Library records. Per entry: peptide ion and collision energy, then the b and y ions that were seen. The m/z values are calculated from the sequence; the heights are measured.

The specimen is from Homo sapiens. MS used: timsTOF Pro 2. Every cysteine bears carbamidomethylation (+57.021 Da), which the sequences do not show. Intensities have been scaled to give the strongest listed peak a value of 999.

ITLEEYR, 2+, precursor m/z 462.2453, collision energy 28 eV
467.225   999 (y3)
596.267   961 (y4)
709.352   923 (y5)
810.399   734 (y6)
215.139   417 (b2)
338.182   316 (y2)

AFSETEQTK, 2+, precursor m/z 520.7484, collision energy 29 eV
822.384   999 (y7)
735.352   339 (y6)
306.145   296 (b3)
606.309   263 (y5)
376.219   196 (y3)
219.113   172 (b2)
505.262   120 (y4)

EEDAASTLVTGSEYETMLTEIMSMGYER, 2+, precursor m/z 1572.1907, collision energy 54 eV
742.319   999 (y6)
259.092   833 (b2)
603.226   766 (b6)
467.225   749 (y3)
1115.486   749 (y9)
1216.534   633 (y10)
524.246   533 (y4)
916.426   533 (b9)
817.357   500 (b8)
1017.474   500 (b10)
1074.495   450 (b11)
1460.658   450 (y12)
655.287   433 (y5)
304.162   416 (y2)
516.194   416 (b5)
704.273   400 (b7)
1329.618   400 (y11)
986.443   383 (y8)
1561.706   383 (y13)
873.359   366 (y7)
1290.570   333 (b13)
445.157   200 (b4)

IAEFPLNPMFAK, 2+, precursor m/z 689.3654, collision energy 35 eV
314.171   999 (b3)
917.491   767 (y8)
593.312   549 (y5)
1064.560   471 (y9)
1193.602   366 (y10)
365.218   352 (y3)
707.354   310 (y6)
461.239   289 (b4)
671.376   267 (b6)
820.439   211 (y7)
558.292   176 (b5)
1264.639   155 (y11)
496.259   70 (y4)

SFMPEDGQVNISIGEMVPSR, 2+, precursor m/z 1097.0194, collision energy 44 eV
707.271   999 (b6)
359.204   856 (y3)
592.244   775 (b5)
458.272   734 (y4)
718.355   693 (y6)

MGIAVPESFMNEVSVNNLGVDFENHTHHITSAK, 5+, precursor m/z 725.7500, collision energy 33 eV
472.259   999 (b5)
302.153   897 (b3)
373.190   754 (b4)
846.908   714 (y15²⁺)
573.294   673 (y10²⁺)
903.450   662 (y16²⁺)
768.863   652 (y13²⁺)
818.397   601 (y14²⁺)
305.182   571 (y3)
711.350   500 (y12²⁺)
1110.543   489 (y20²⁺)
1067.027   469 (y19²⁺)
1177.538   469 (b11)
406.230   449 (y4)
793.432   377 (y7)
960.472   357 (y17²⁺)
1031.538   336 (y9)
785.386   265 (b8)
1063.495   235 (b10)
1017.493   224 (y18²⁺)
569.312   214 (b6)
656.373   122 (y6)
519.314   112 (y5)
894.479   112 (y8)
932.455   112 (b9)
698.354   102 (b7)

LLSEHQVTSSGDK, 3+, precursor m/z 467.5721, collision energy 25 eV
479.733   999 (y9²⁺)
544.254   749 (y10²⁺)
693.341   624 (y7)
594.273   590 (y6)
644.312   590 (y12²⁺)
587.770   568 (y11²⁺)
821.400   511 (y8)
319.161   465 (y3)
493.225   272 (y5)

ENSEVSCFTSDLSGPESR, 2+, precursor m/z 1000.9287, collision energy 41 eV
460.167   999 (b4)
559.236   893 (b5)
488.246   772 (y4)
1442.622   590 (y13)
806.299   500 (b7)
545.268   484 (y5)
632.300   439 (y6)
860.411   394 (y8)

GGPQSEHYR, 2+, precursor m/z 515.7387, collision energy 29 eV
604.284   999 (y4)
475.241   595 (y3)
340.162   571 (b4)
819.374   523 (y6)
691.316   309 (y5)

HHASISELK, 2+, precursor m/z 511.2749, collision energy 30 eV
275.125   999 (b2)
389.239   911 (y3)
762.353   896 (b7)
589.356   808 (y5)
747.425   764 (y7)
633.310   720 (b6)
676.388   720 (y6)
433.194   705 (b4)
260.197   691 (y2)
875.437   617 (b8)
476.271   543 (y4)
546.278   426 (b5)
884.484   382 (y8)
346.162   162 (b3)

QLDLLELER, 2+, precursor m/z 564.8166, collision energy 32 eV
546.288   999 (y4)
659.372   684 (y5)
417.246   475 (y3)
887.483   369 (y7)
357.177   271 (b3)
772.456   231 (y6)
470.261   222 (b4)
1000.567   222 (y8)
304.162   200 (y2)
242.150   133 (b2)

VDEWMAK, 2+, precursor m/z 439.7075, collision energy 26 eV
779.339   999 (y6)
218.150   349 (y2)
349.190   305 (y3)
664.312   261 (y5)
535.270   180 (y4)
344.145   169 (b3)
530.225   132 (b4)
661.265   44 (b5)

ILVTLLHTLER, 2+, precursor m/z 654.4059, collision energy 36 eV
655.352   999 (y5)
768.436   488 (y6)
518.293   309 (y4)
982.568   308 (y8)
427.292   246 (b4)
227.175   193 (b2)
326.244   164 (b3)
1081.636   164 (y9)
417.246   154 (y3)
881.520   125 (y7)
304.162   66 (y2)
1194.720   48 (y10)
653.460   47 (b6)
891.566   45 (b8)
790.519   44 (b7)
540.376   31 (b5)
1004.650   16 (b9)
1133.693   16 (b10)

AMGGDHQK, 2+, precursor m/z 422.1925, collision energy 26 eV
641.300   999 (y6)
412.230   425 (y3)
584.279   234 (y5)
772.341   191 (y7)
527.257   182 (y4)
569.214   153 (b6)
275.171   143 (y2)